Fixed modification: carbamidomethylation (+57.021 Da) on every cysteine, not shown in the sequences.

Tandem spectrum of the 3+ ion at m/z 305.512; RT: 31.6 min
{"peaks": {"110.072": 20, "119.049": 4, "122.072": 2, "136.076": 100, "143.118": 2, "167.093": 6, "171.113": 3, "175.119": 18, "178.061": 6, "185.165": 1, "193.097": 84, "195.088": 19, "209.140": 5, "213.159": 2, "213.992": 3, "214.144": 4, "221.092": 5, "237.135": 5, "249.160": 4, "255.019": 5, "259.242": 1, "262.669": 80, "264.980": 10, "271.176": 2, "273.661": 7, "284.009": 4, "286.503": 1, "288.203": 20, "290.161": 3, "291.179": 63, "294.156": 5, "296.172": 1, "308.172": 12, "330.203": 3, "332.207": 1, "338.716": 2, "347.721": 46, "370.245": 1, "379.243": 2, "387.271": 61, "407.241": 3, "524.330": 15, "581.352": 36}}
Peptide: GYLGHVIR
Match probability: 99%
Mods: none
Chemical formula: C42H67N13O10
Share of listed intensity explained: 91%
Cleavages seen: 7 of 7
Protein: Protein sel-1 homolog 3 (SEL1L3, Q68CR1)
Protein's organism: Homo sapiens
Precursor neutral mass: 913.514 Da
Peak annotations:
| m/z | ion |
|---|---|
| 175.119 | y1 |
| 288.203 | y2 |
| 387.271 | y3 |
| 524.330 | y4 |
| 262.669 | y4++ |
| 581.352 | y5 |
| 291.179 | y5++ |
| 347.721 | y6++ |
| 286.503 | y7+++ |
| 221.092 | b2 |
| 271.176 | y2-NH3 |
| 370.245 | y3-NH3 |
| 193.097 | a2 |
| 143.118 | int(LG-CO) |
| 167.093 | int(GH-CO) |
| 171.113 | int(LG) |
| 185.165 | int(VI-CO) |
| 195.088 | int(GH) |
| 209.140 | int(HV-CO) |
| 213.159 | int(VI) |
| 237.135 | int(HV) |
| 294.156 | int(GHV) |
| 308.172 | int(LGH) |
| 407.241 | int(LGHV) |
| 110.072 | imm. H |
| 136.076 | imm. Y |

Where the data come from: Sample species: Homo sapiens. Fragmented using HCD.